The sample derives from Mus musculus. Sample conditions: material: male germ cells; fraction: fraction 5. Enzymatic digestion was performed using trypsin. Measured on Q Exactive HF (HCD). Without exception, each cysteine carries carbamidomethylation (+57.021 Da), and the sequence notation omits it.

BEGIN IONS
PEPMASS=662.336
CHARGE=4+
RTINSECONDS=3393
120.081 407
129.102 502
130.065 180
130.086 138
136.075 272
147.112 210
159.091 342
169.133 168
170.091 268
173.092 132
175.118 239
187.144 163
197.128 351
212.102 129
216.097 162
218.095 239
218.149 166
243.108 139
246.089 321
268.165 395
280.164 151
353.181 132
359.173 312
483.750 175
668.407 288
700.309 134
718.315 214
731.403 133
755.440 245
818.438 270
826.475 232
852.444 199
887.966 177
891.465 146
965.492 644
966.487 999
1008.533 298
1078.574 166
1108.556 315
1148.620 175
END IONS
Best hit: GSTN(+0.98)LGVNQAGFTLHSAVYAARPDAK (0.25); alternatively GSTNLGVN(+0.98)QAGFTLHSAVYAARPDAK (0.25); alternatively GSTNLGVNQAGFTLHSAVYAARPDAK isolated at M+1 (0.05)
Observed mass: 2645.315 Da
Identified fragments, assuming the first: {"immonium F": 120.081, "y(1)-H2O": 129.102, "y(1)-NH3": 130.086, "immonium Y": 136.075, "y(1)": 147.112, "y(2)": 218.149, "y(16)++": 852.444, "y(17)++": 887.966, "y(8)": 891.465}